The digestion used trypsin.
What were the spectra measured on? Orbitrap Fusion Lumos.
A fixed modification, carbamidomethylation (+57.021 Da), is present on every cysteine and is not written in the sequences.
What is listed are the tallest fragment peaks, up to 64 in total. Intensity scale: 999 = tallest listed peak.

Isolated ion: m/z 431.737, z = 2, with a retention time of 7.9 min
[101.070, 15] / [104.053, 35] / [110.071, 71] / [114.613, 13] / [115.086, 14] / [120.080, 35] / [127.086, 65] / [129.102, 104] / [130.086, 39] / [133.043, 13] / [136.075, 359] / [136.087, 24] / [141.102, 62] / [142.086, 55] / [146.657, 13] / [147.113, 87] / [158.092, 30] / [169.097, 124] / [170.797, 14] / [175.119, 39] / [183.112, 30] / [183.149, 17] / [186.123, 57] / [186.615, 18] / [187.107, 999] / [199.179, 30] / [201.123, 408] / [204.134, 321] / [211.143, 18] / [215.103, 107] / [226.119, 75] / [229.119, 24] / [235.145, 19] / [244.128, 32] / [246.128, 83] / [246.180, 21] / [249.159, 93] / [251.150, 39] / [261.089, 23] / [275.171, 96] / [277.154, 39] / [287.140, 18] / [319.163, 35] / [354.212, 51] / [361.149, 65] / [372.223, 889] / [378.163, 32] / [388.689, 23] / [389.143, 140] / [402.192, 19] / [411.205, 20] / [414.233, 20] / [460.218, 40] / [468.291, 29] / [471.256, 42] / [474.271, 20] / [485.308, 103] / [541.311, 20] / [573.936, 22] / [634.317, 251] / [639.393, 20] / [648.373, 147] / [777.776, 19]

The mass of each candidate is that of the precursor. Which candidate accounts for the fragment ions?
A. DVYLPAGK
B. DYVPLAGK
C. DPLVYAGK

A; DVYLPAGK. b and y ions matched in the spectrum: 9 for A, 5 for B and 3 for C.

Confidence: very strong
Assignments:
* 129.102 = y1-H2O
* 130.086 = y1-NH3
* 136.075 = Y immonium
* 141.102 = int(PA-CO)
* 147.113 = y1
* 169.097 = int(PA)
* 183.149 = int(LP-CO)
* 186.123 = y2-H2O
* 186.615 = y4^2
* 187.107 = a2
* 204.134 = y2
* 211.143 = int(LP)
* 215.103 = b2
* 226.119 = int(PAG)
* 249.159 = int(YL-CO)
* 275.171 = y3
* 277.154 = int(YL)
* 354.212 = y4-H2O
* 372.223 = y4
* 378.163 = b3
* 485.308 = y5
* 648.373 = y6